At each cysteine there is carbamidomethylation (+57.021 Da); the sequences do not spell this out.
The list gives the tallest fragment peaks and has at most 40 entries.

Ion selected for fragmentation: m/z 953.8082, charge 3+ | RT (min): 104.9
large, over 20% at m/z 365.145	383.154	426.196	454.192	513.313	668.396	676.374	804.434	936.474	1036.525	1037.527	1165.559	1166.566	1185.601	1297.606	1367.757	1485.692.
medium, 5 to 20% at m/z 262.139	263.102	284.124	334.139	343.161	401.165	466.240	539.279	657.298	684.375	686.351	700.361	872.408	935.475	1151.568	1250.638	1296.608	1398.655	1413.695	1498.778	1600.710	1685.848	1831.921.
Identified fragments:
mz,ion
262.139,y_2 +DK
668.396,y_6
1367.757,y_13
684.375,y_13^2+
1498.778,y_14 +M
1831.921,y_17 +FAD
1185.601,y_22^2+
401.165,b_4-H2O
334.139,int(FAD)
343.161,int(NDL)
426.196,int(PVND)
539.279,int(PVNDL)
686.351,int(PVNDLF)
Putative peptide: ETSTAPVNDLFADMPASSTQKPPVIDK
Conf.: fairly confident
Modifications: none | Calculated mass: 2858.4008 Da | Protein match: Sorting nexin-1 (SNX1, A0A671VPE9) | Position in protein: 203-229 | Organism: Sparus aurata | Neutral mass: 2858.403 Da
Probably mixed in: SAFDSTMETMQYPQIR (2+, m/z 952.93): y_4 513.313, y_5 676.374, y_6 804.434, y_7 935.475, y_8 1036.525, y_9 1165.559, y_10 1296.608

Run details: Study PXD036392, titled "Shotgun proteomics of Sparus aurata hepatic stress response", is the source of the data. Sample organism: Sparus aurata. The sample: material: liver; trial: overcrowding; time: 54 days. Proteolysis was carried out with trypsin. Mass spectrometer used: Q Exactive.